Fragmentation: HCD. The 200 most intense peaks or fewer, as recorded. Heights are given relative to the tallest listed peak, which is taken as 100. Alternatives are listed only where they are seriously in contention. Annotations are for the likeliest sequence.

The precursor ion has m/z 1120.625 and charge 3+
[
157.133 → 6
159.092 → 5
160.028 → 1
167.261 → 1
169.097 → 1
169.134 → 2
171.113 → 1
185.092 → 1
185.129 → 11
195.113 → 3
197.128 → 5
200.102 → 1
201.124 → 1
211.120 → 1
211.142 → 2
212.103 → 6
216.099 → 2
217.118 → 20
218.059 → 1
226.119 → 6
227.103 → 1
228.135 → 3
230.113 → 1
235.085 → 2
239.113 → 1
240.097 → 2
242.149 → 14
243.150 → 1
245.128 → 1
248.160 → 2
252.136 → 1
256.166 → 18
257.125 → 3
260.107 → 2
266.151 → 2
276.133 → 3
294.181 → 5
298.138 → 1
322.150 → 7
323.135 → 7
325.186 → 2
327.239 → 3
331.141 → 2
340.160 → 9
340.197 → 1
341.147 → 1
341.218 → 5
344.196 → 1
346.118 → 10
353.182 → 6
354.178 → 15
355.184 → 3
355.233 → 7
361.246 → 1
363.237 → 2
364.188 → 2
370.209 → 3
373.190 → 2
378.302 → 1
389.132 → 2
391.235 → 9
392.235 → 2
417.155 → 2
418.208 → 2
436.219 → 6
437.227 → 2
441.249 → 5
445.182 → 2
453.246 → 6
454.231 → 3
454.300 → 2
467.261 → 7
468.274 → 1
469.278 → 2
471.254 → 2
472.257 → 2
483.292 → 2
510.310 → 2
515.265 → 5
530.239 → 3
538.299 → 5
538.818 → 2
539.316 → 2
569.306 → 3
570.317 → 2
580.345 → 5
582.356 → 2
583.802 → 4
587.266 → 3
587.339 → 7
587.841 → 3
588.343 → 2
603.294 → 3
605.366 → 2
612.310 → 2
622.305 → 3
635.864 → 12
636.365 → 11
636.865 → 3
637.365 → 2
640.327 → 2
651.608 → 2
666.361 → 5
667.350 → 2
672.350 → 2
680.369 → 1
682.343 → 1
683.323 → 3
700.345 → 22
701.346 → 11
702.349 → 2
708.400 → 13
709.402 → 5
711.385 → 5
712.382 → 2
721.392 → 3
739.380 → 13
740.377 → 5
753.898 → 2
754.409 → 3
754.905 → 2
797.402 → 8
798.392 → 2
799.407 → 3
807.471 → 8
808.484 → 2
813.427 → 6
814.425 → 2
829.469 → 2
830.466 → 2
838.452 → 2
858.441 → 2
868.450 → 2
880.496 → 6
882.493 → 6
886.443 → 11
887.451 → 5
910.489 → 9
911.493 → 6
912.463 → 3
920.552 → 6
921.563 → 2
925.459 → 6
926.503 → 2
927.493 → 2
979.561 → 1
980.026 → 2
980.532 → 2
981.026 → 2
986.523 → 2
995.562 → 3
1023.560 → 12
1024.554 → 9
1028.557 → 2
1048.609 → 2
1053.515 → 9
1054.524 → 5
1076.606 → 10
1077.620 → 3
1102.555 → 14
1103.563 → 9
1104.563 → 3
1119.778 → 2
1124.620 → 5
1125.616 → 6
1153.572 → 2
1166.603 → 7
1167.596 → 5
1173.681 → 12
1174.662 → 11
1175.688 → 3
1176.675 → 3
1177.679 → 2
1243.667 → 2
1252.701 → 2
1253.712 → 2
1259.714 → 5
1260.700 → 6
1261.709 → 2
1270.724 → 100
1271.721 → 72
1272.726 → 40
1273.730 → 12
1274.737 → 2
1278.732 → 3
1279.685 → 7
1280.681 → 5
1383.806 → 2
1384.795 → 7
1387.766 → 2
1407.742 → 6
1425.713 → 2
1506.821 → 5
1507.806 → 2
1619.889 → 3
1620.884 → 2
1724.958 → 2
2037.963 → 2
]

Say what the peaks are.
248.160  y2+
361.246  y3+
605.366  y5+
880.496  y7+
979.561  y8+
538.818  y9++
1173.681  y10+
587.339  y10++
1270.724  y11+
635.864  y11++
1383.806  y12+
185.129  b2+
256.166  b3+
355.233  b4+
515.265  b5+
700.345  b7+
797.402  b8+
925.459  b9+
1053.515  b10+
1166.603  b11+
1279.685  b12+
1407.742  b13+
1506.821  b14+
1619.889  b15+
294.181  y5-H2O++
683.323  b7-NH3+
157.133  a2+
327.239  a4+
672.350  a7+
169.134  PV-CO internal
171.113  AV internal
195.113  PP internal
197.128  PV internal
211.142  LP internal
212.103  QT-H2O internal
218.059  C[Carbamidomethyl]G internal
226.119  QP internal
228.135  QV internal
230.113  QT internal
242.149  QL internal
257.125  QQ internal
260.107  VC[Carbamidomethyl] internal
276.133  FQ internal
331.141  AVC[Carbamidomethyl] internal
341.218  LQV internal
344.196  PVF internal
346.118  C[Carbamidomethyl]GQ internal
354.178  QPQ internal
370.209  QQL internal
373.190  QML internal
391.235  PPPV internal
441.249  PPVF internal
454.300  LLQV internal
467.261  PQQL internal
469.278  QVLQ internal
471.254  LQQT internal
472.257  PVFQ internal
483.292  QQLL internal
538.299  PPPVF internal
569.306  PPVFQ internal
580.345  PQQLL internal
603.294  PVFQM internal
666.361  PPPVFQ internal
708.400  PQQLLQ internal
243.150  QL internal iso1
355.184  QPQ internal iso1
392.235  PPPV internal iso1
539.316  y9++ iso1
587.841  y10++ iso1
588.343  y10++ iso2
636.365  y11++ iso1
636.865  y11++ iso2
637.365  y11++ iso3
701.346  b7+ iso1
702.349  b7+ iso2
709.402  PQQLLQ internal iso1
1054.524  b10+ iso1
1271.721  y11+ iso1
1272.726  y11+ iso2
1273.730  y11+ iso3
1280.681  b12+ iso1
1620.884  b15+ iso1

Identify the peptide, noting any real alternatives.
1. AIAVC[Carbamidomethyl]GQPQQLLQVLQQTLPPPVFQMLLTK [99%]

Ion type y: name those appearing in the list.
y2, y3, y5, y7, y8, y9, y10, y11 and y12.

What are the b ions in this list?
b2, b3, b4, b5, b7, b8, b9, b10, b11, b12, b13, b14 and b15.